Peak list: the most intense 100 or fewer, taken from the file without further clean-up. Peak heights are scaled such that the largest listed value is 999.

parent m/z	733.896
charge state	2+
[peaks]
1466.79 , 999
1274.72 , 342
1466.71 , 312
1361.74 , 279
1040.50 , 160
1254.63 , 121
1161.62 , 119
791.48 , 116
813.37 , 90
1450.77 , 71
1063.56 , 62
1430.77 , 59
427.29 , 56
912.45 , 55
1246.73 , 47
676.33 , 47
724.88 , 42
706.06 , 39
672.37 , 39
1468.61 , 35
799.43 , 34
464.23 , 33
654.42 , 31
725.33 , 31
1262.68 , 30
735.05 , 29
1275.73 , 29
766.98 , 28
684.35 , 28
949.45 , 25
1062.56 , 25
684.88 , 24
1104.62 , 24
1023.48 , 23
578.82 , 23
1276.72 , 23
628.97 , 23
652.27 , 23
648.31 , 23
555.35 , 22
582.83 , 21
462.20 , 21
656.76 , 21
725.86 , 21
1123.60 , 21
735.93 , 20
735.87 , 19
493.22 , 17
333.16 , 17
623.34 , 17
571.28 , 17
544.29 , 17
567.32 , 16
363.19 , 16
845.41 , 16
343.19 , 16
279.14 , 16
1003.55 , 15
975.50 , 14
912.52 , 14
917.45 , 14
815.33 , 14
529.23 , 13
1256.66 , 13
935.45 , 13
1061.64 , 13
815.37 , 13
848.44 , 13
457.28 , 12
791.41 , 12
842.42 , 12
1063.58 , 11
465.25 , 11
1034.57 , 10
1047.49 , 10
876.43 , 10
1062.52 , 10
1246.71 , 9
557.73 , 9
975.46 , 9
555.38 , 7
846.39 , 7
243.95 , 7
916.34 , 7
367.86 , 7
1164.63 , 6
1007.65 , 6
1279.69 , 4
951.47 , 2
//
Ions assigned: y4 at 363.19 | b3 at 427.29 | y5 at 464.23 | b9-NH3++ at 544.29 | b4 at 555.35 | int(PDTGIS) at 571.28 | b5 at 654.42 | b12-H2O++ at 672.37 | y12++ at 684.35 | prec-H2O++ at 724.88 | b6 at 791.48 | y8 at 813.37 | y9 at 912.45 | b8 at 1003.55 | y10-NH3 at 1023.48 | y10 at 1040.50 | b9 at 1104.62 | b10 at 1161.62 | a11 at 1246.71 | y11 at 1254.63 | b11 at 1274.72 | b12 at 1361.74 | prec at 1466.79
Putative peptide: VLK[hydroxyisobutyryl]QVHPDTGISS
Confidence in the match: fairly high
Modified residues: hydroxyisobutyrylation on K3
Elemental formula: C64H107N17O22
Calculated monoisotopic mass: 1465.7777 Da
Share of listed intensity explained: 62%
Cleavages seen: 11 of 12
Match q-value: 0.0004
Cleavage: one end was not made by the enzyme
Order not fixed by the main ion series: P7-D8

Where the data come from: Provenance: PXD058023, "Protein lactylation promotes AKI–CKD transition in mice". The sample material stems from Mus musculus. Conditions of this sample: material: kidney. The protein sample was treated with trypsin for digestion. Source instrument: timsTOF Pro. Processing: isotope clusters collapsed and converted to charge 1; other peaks left as measured.